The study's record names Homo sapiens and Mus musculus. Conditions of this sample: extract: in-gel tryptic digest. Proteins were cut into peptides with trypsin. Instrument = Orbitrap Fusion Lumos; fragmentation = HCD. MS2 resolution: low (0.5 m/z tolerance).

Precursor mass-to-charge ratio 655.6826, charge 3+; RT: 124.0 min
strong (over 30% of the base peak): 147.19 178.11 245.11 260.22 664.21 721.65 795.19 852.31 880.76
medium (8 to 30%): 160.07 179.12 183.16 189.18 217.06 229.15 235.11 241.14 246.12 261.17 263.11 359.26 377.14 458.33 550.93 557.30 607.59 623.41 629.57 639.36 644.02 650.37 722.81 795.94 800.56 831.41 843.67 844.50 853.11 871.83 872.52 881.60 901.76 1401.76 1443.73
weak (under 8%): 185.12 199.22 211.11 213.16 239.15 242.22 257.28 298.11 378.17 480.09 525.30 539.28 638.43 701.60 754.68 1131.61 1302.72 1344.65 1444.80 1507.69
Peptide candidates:
1) [+42.0106]-YGNFDILRDELEVVLK: likely, 80%
Observed mass: 1964.026 Da
Explained peaks:
147.19	y1
178.11	a1
189.18	b3 2+
235.11	a2
245.11	b2-H2O
260.22	y2
263.11	b2
359.26	y3
377.14	b3
378.17	b3 M+1
458.33	y4
550.93	y9 2+
607.59	y10 2+
639.36	b5
664.21	y11 2+
721.65	y12 2+
754.68	b12 2+
795.19	y13 2+
852.31	y14 2+
880.76	y15 2+
1507.69	b12